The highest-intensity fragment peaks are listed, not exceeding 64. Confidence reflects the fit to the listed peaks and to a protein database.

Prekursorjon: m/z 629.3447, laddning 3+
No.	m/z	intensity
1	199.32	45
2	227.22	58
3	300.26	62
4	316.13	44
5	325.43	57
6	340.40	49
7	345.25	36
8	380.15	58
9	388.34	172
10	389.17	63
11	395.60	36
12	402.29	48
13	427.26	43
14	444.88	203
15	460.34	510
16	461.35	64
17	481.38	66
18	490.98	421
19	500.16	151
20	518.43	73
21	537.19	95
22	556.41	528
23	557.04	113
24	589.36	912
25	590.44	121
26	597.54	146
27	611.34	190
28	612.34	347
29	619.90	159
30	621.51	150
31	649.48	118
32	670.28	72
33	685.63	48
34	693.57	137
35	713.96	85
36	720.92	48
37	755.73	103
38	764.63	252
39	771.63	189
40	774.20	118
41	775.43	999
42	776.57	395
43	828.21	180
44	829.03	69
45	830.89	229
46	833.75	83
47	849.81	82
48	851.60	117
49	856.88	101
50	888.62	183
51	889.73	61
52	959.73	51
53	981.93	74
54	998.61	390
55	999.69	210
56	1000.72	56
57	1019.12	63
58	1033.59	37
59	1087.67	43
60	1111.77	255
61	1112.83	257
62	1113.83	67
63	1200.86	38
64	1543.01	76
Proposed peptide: LLLPNAAASFLWEDIGR [near certain, 99%]
Bond coverage: 12 of 16
Matched peaks: {"199.32": "a2", "227.22": "b2", "340.40": "b3", "345.25": "y3", "388.34": "y6++", "444.88": "y7++", "460.34": "y4", "461.35": "y4 isotope", "490.98": "b10-H2O++", "500.16": "b10++", "518.43": "y8++", "556.41": "b11++", "589.36": "y5", "590.44": "y5 isotope", "597.54": "y10++", "649.48": "b12++", "693.57": "b7", "713.96": "b13++", "764.63": "b8", "771.63": "b14++", "774.20": "y14++", "775.43": "y6", "776.57": "y6 isotope", "828.21": "b15++", "830.89": "y15++", "851.60": "b9", "856.88": "b16++", "888.62": "y7", "889.73": "y7 isotope", "998.61": "b10", "999.69": "b10 isotope", "1111.77": "b11"}

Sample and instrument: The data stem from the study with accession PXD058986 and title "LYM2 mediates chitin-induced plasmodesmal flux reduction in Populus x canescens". Origin (species): Populus tremula x Populus alba. Enzyme: trypsin. These spectra were measured on LTQ Orbitrap Velos. Fragments were measured at unit resolution, so match them within 0.5 m/z.